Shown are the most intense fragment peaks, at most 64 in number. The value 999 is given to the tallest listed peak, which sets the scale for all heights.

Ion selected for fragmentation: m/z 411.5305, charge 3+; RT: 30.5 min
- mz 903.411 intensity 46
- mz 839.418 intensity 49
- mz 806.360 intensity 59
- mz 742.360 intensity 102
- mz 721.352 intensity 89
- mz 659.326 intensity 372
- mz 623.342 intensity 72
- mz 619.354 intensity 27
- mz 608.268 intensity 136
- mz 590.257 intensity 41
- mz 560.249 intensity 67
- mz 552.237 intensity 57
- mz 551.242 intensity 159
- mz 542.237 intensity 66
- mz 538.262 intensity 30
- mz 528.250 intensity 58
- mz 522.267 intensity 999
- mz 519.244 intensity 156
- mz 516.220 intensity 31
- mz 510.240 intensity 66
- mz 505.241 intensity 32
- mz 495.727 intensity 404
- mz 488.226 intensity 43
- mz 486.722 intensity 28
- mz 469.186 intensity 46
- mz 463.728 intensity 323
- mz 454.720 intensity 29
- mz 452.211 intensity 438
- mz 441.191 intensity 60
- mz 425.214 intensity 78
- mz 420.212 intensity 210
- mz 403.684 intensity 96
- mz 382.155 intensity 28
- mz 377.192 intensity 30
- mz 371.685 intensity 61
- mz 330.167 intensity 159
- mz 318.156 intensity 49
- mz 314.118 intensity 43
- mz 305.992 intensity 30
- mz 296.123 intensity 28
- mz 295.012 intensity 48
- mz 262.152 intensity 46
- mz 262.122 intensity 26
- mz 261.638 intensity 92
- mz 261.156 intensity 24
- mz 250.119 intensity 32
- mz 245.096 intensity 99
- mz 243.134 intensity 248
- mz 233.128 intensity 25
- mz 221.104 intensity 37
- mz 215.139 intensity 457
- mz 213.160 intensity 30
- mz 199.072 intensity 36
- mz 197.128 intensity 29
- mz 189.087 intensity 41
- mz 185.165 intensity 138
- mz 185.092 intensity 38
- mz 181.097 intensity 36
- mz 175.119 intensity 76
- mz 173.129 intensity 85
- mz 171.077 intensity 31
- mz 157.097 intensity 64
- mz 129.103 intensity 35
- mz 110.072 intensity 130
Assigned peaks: 110.072 = Imm-H | 157.097 = int. SP-CO | 175.119 = y1 | 185.092 = int. SP | 215.139 = a2 | 243.134 = b2 | 245.096 = int. PM(ox) | 261.638 = y4++ | 262.152 = y2 | 330.167 = b3 | 371.685 = y6-CH4SO++ | 382.155 = int. PM(ox)H | 403.684 = y6++ | 420.212 = y7-CH4SO++ | 425.214 = y3 | 452.211 = y7++ | 463.728 = y8-CH4SO++ | 469.186 = int. SPM(ox)H | 486.722 = y8-H2O++ | 495.727 = y8++ | 505.241 = y4-NH3 | 522.267 = y4 | 528.250 = y9-CH4SO++ | 551.242 = y9-H2O++ | 560.249 = y9++ | 659.326 = y5 | 742.360 = y6-CH4SO | 806.360 = y6 | 839.418 = y7-CH4SO | 903.411 = y7
Peptide candidates:
1) IESPM(ox)HPYSR (prob. 0.99)
PTMs: oxidation on M5
Theoretical neutral mass: 1231.5656 Da
Explained intensity: 75%
Bonds covered: 9 of 9
Protein: ATP-dependent zinc metalloprotease YME1L1 (YME1L1, Q96TA2)
Order not shown by the fragments: none

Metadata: Organism: Homo sapiens. Proteolytic enzyme: trypsin. Ion dissociation was performed by HCD.